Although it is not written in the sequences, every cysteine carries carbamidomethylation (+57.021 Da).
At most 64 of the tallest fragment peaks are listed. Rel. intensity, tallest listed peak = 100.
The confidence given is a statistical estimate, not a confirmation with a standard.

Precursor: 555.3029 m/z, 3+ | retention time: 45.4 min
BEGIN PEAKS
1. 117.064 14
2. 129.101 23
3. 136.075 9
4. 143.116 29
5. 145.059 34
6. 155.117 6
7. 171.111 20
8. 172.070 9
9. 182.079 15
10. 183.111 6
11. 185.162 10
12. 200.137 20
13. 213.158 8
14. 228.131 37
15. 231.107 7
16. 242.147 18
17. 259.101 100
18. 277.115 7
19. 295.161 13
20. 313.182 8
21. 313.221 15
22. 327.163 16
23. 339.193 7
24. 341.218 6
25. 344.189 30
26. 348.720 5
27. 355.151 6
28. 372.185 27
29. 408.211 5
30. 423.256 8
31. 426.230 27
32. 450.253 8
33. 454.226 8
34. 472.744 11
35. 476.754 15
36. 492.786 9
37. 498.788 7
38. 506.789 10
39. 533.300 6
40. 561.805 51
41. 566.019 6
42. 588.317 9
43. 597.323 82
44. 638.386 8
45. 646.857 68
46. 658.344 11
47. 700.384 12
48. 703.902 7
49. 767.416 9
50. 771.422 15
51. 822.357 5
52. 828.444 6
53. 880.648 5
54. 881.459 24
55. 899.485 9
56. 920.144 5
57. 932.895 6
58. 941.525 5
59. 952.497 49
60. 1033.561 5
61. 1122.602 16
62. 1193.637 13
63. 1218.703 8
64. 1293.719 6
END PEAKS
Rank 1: SGNIVAGIANESKKLY (0.99)
Calculated monoisotopic mass: 1662.8941 Da; Backbone bonds with an ion: 13 of 15; Protein: GMP synthase [glutamine-hydrolyzing] (GMPS, P49915); Location: 170-185; Taxon: Homo sapiens
Ion assignments: 259.101 (b3); 597.323 (y11^2); 646.857 (y12^2); 561.805 (y10^2); 952.497 (y8); 228.131 (NI internal); 145.059 (b2); 344.189 (a4); 143.116 (VA-28 internal); 372.185 (b4); 881.459 (y7); 171.111 (VA internal); 200.137 (NI-28 internal); 242.147 (AGI internal); 1122.602 (y10); 476.754 (y8^2); 182.079 (y1); 117.064 (a2); 295.161 (y2); 1193.637 (y11); 185.162 (IV-28 internal); 767.416 (y6); 136.075 (immonium Y); 172.070 (GN internal); 588.317 (y11-18^2); 213.158 (IV internal); 423.256 (y3); 313.182 (AGIA internal); 638.386 (y5); 454.226 (b5-17); 231.107 (a3); 533.300 (y9^2); 341.218 (IVAG internal)

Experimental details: Sample from Homo sapiens. Precursor fragmentation: HCD.